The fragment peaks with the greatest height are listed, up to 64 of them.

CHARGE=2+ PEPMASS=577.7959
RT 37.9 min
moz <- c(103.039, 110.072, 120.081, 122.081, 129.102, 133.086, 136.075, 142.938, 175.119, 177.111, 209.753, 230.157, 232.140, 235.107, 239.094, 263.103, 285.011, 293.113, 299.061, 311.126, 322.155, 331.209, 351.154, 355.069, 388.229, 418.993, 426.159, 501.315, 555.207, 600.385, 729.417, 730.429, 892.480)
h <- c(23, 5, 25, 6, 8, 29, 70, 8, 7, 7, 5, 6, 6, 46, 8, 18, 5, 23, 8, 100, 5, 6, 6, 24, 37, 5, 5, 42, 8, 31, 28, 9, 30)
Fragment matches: 175.119: y1 +R, 232.140: y2 +G, 331.209: y3 +V, 388.229: y4 +G, 501.315: y5 +L, 600.385: y6 +V, 729.417: y7 +E, 892.480: y8 +Y, 263.103: b2 +DF, 426.159: b3 +Y, 555.207: b4 +E, 235.107: a2, 293.113: internal YE, 120.081: Imm-F, 136.075: Imm-Y
Best hit: DFYEVLGVGR (confidence 99%)
Mods: none | Chemical formula: C53H79N13O16 | Monoisotopic mass: 1153.5768 Da | Intensity explained: 59% | Taxon: Vibrio cholerae | Neutral mass: 1153.577 Da | Residues whose order the peaks leave open: D1-F2

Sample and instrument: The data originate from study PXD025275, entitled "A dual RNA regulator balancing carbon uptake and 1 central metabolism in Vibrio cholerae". The sample under study is from Vibrio cholerae O1 biovar El Tor str. N16961. Proteins were subjected to digestion with trypsin. Spectra were acquired by HCD fragmentation; the instrument was Q Exactive Plus.